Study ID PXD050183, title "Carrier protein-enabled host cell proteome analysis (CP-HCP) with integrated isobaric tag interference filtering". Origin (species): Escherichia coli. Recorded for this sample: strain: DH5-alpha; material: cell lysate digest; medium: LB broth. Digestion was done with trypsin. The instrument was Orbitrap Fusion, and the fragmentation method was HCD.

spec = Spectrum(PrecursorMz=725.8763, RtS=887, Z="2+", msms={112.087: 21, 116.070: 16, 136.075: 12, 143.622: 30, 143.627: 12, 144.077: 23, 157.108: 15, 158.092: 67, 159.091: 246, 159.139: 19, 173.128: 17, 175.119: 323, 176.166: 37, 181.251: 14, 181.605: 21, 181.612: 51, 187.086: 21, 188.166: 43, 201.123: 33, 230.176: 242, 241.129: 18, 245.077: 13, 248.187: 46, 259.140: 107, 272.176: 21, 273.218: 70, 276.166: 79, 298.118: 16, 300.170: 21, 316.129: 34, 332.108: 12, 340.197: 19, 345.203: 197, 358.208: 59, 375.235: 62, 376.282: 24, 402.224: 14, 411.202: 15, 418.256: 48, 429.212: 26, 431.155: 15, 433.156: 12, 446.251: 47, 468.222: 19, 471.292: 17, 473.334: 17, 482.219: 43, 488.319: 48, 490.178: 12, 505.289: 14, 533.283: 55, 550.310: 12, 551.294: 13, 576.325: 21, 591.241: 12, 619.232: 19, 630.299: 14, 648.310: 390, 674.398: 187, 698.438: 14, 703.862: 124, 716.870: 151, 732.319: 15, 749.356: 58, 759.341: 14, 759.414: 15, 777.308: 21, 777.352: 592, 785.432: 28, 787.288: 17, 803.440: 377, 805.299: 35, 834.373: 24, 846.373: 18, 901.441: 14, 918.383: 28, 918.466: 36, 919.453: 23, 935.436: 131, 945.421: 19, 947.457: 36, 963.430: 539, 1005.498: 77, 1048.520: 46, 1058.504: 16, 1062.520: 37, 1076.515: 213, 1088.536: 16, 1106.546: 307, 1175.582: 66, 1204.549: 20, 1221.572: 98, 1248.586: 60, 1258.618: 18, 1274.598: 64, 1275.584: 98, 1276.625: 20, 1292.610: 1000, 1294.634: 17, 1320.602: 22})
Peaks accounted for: 175.119 is y1 +R, 276.166 is y2 +T, 375.235 is y3 +V, 488.319 is y4 +I, 674.398 is y5 +W, 803.440 is y6 +E, 402.224 is y6 2+, 918.466 is y7 +D, 1005.498 is y8 +S, 1106.546 is y9 +T, 648.310 is b4, 777.352 is b5 +E, 963.430 is b6 +W, 1076.515 is b7 +I, 1175.582 is b8 +V, 1276.625 is b9 +T, 157.108 is y1-H2O, 158.092 is y1-NH3, 259.140 is y2-NH3, 358.208 is y3-NH3, 471.292 is y4-NH3, 785.432 is y6-H2O, 901.441 is y7-NH3, 1088.536 is y9-H2O, 630.299 is b4-H2O, 759.341 is b5-H2O, 945.421 is b6-H2O, 1058.504 is b7-H2O, 1258.618 is b9-H2O, 749.356 is a5, 935.436 is a6, 1048.520 is a7, 716.870 is precursor-H2O 2+, 173.128 is internal-VT-CO, 201.123 is internal-VT, 245.077 is internal-DE, 272.176 is internal-WI-CO, 298.118 is internal-EW-H2O, 300.170 is internal-WI, 316.129 is internal-EW, 332.108 is internal-SDE, 411.202 is internal-EWI-H2O, 429.212 is internal-EWI, 431.155 is internal-DEW, 433.156 is internal-TSDE, 112.087 is imm(R-NH3), 159.091 is imm(W)
First choice: [TMT6plex]-DTSDEWIVTR (very high)
PTMs: a TMT 6/10/11-plex tag on the N-terminus
Molecular formula: C60[13C]4H100N15[15N]O22
Calculated monoisotopic mass: 1449.7303 Da
Precursor error: +5.4 ppm
Explained intensity: 60%
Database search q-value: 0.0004
Neutral mass: 1449.738 Da
Cleavage: one end was not made by the enzyme